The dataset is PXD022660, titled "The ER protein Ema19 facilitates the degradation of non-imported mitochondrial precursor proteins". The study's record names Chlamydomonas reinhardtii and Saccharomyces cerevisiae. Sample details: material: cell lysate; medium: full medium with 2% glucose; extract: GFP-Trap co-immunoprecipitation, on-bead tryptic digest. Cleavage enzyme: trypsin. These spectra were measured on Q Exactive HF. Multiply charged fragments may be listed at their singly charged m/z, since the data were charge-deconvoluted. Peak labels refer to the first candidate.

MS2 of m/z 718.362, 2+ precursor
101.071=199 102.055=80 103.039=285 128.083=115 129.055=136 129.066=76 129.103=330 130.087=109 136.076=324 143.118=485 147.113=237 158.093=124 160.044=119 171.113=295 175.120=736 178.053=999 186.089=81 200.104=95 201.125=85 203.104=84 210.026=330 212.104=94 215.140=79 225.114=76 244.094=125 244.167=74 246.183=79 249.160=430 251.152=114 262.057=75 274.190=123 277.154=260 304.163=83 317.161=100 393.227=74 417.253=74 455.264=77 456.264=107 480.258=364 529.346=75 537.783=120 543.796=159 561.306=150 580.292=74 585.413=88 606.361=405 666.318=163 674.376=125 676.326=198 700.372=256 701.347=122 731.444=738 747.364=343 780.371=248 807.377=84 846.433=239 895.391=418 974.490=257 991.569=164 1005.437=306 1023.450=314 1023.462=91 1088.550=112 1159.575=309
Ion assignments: [(175.120, "y1"), (249.160, "a2"), (747.364, "y6"), (136.076, "imm. Y"), (1159.575, "y10"), (277.154, "b2"), (974.490, "y8"), (846.433, "y7"), (101.071, "imm. Q"), (676.326, "y5"), (561.306, "y4"), (158.093, "y1-NH3"), (1088.550, "y9"), (304.163, "y2"), (102.055, "imm. E"), (580.292, "y10++")]
Top candidate: YLANQVADEKER
Est. probability: 0.99
Alternative assignments: none
Mods: none
Molecular formula: C61H98N18O22
Share of listed intensity explained: 29%
Bonds covered: 9 of 11
Protein match: Elongation factor 1-gamma 2 (TEF4, P36008)
Location: 68-79
Taxon: Saccharomyces cerevisiae
Termini: one end was not made by the enzyme